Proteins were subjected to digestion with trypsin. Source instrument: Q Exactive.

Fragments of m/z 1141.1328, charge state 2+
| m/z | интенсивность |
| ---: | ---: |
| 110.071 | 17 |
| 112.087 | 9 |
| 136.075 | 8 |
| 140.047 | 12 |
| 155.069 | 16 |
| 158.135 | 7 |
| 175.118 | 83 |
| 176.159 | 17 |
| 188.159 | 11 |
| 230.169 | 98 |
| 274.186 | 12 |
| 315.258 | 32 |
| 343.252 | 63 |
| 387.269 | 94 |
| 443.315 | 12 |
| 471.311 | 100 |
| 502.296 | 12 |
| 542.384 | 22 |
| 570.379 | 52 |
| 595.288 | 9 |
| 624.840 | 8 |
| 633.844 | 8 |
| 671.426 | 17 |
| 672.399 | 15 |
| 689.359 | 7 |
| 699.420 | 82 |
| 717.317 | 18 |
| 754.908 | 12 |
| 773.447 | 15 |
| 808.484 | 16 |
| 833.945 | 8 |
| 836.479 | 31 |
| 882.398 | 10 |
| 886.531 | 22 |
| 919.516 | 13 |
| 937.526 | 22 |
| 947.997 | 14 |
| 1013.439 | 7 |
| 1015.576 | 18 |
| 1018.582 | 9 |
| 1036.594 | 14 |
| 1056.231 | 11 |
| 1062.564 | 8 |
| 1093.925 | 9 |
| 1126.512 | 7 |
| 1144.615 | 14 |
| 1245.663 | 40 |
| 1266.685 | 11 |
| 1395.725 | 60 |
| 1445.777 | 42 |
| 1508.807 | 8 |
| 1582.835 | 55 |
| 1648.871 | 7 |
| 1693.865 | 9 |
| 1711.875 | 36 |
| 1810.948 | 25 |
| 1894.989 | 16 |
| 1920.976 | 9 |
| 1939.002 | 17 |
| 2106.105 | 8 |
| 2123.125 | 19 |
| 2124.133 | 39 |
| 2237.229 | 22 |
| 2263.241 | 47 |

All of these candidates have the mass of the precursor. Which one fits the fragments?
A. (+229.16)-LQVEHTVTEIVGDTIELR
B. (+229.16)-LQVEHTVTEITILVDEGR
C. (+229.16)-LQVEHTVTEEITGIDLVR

C
Matched b and y ions: 18 for A, 18 for B and 30 for C.

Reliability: secure
Fragment annotation: y1 175.118; y2 274.186; y3 387.269; y4 502.296; y6 672.399; y7 773.447; y8 886.531; y9 1015.576; y10 1144.615; y11 1245.663; y13 1445.777; y14 1582.835; y15 1711.875; y16 1810.948; y17 1939.002; b1 343.252; b2 471.311; b3 570.379; b4 699.420; b5 836.479; b6 937.526; b7 1036.594; b9 1266.685; b9++ 633.844; b10 1395.725; b11 1508.807; b11++ 754.908; b13++ 833.945; b15 1894.989; b15++ 947.997; y15-H2O 1693.865; b6-H2O 919.516; b7-H2O 1018.582; b9-H2O++ 624.840; b10-H2O++ 689.359; b13-H2O 1648.871; a1 315.258; a2 443.315; a3 542.384; a4 671.426; a5 808.484; imm. H 110.071; imm. R-NH3 112.087; cleaved tag 230.169